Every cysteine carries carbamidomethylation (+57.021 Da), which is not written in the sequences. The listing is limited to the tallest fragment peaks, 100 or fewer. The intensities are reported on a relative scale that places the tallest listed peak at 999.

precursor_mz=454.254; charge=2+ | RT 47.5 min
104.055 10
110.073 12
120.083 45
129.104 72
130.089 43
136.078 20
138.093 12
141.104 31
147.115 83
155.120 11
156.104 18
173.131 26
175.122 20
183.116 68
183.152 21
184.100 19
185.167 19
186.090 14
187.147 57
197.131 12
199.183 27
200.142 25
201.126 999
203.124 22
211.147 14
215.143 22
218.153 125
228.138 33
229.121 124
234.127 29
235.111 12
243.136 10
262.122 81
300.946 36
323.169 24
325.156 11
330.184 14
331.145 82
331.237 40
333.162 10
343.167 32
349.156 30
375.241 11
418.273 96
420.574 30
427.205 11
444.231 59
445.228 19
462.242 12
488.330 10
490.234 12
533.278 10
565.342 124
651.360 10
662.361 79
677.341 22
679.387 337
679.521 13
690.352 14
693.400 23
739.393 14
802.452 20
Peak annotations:
147.115	y1 +K
218.153	y2 +A
331.237	y3 +I
418.273	y4 +S
565.342	y5 +F
679.387	y6 +N
229.121	b2 +DL
343.167	b3 +N
490.234	b4 +F
690.352	b6 +SI
129.104	y1-H2O
130.089	y1-NH3
200.142	y2-H2O
662.361	y6-NH3
325.156	b3-H2O
201.126	a2
462.242	a4
228.138	int. LN
234.127	int. NF-CO
235.111	int. FS
262.122	int. NF
331.145	int. NFS-H2O
349.156	int. NFS
120.083	imm(F)
Candidate: DLNFSIAK
Estimated confidence: firm, 99%
Other contenders: nothing close
Mods: none
Molecular formula: C41H66N10O13
Intensity explained: 76%
Cleavages seen: 6 of 7
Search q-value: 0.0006
Precursor neutral mass: 906.493 Da

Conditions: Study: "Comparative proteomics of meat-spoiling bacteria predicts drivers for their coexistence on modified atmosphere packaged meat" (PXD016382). Conditions of this sample: material: bacterial cells; medium: meat simulation medium; time: exponential growth phase. Protease used: trypsin. The measurements used Q Exactive HF-X as the mass spectrometer and HCD for fragmentation.